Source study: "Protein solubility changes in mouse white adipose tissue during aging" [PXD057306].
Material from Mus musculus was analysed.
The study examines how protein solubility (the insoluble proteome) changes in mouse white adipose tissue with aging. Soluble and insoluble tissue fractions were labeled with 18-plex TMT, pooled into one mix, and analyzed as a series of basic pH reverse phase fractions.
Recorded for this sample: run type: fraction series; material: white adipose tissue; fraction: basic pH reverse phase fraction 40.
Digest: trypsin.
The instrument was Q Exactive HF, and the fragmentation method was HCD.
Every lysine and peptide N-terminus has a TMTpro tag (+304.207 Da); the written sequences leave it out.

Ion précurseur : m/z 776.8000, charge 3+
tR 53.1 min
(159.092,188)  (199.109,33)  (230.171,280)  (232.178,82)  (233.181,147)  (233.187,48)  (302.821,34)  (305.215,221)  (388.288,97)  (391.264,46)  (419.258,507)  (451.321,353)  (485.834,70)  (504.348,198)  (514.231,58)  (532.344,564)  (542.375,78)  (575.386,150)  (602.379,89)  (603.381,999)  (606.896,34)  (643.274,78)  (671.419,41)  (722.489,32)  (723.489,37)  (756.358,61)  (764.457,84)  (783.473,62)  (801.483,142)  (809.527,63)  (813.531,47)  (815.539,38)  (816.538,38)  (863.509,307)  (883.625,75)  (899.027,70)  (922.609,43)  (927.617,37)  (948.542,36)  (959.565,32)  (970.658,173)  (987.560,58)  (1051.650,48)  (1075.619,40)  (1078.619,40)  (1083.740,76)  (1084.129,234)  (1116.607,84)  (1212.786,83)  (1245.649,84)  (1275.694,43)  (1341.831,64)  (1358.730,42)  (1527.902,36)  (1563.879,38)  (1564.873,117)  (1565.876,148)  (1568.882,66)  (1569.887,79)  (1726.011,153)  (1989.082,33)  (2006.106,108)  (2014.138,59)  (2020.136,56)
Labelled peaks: [(451.321, "y1 +K"), (883.625, "y2 +K"), (970.658, "y3 +S"), (485.834, "y3++"), (1083.740, "y4 +L"), (542.375, "y4++"), (1212.786, "y5 +E"), (606.896, "y5++"), (1341.831, "y6 +E"), (671.419, "y6++"), (1527.902, "y7 +W"), (764.457, "y7++"), (1726.011, "y9 +PT"), (863.509, "y9++"), (899.027, "y10++ +A"), (419.258, "b1 +N"), (532.344, "b2 +L"), (603.381, "b3 +A"), (801.483, "b5 +PT"), (987.560, "b6 +W"), (1116.607, "b7 +E"), (1245.649, "b8 +E"), (1358.730, "b9 +L"), (783.473, "b5-H2O"), (391.264, "a1"), (504.348, "a2"), (575.386, "a3"), (959.565, "a6"), (199.109, "int. PT"), (514.231, "int. PTWE"), (643.274, "int. PTWEE"), (756.358, "int. PTWEEL"), (159.092, "imm(W)"), (305.215, "whole tag")]
Possible peptides:
#1 NLAPTWEELSKK	99%
PTMs: only the fixed ones
Monoisotopic mass: 2327.3671 Da
Mass error: +4.8 ppm
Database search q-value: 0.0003
Organism: Mus musculus
Measured neutral mass: 2327.378 Da
Order not shown by the fragments: P4-T5